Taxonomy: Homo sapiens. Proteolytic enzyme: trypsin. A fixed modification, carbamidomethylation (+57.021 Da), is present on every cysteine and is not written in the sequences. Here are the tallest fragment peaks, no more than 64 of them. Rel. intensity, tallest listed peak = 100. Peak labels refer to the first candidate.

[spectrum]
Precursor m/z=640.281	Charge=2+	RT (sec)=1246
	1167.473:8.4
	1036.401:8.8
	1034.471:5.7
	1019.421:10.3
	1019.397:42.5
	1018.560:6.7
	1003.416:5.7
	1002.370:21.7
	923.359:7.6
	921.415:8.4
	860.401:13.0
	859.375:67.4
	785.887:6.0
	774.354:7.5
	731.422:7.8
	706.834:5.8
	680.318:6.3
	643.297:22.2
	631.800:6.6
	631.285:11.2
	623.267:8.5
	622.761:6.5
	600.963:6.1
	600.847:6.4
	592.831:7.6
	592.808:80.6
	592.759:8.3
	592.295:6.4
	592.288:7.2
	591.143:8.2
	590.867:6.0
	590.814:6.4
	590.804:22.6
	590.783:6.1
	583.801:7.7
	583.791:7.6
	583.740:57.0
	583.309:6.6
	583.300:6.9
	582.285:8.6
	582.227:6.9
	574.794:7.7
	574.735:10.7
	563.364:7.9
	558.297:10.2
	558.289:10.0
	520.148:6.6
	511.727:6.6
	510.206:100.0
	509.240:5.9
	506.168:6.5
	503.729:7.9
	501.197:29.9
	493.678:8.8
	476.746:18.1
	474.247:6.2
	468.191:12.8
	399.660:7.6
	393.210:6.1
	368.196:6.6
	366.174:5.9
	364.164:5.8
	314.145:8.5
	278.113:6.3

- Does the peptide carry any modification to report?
  Yes, the peptide has phosphorylation on Y6.

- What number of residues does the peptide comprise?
  A total of 9 residues.

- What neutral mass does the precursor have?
  1278.547 Da, found by subtracting 1.00728 from the m/z and multiplying the difference by 2.

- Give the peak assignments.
  y(7)-H2O++ 501.20
y(7)++ 510.21
y(8)-H2O++ 574.74
y(8)++ 583.74
parent-H2O++ 631.29
y(4)+ 643.30
y(6)+ 859.38
y(7)-NH3+ 1002.37
y(7)+ 1019.40
b(7)+ 1036.40

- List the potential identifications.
  LFCSEY[+79.9663]RPK (prob. 0.99)

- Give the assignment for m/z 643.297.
  At m/z 643.297 the ion is y(4)+, which denotes the last 4 residues (YRPK), charge 1+.

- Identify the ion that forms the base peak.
  The ion y(7)++ gives the peak at m/z 510.206; it corresponds to the last 7 residues (CSEYRPK), charge 2+.

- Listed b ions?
  b7.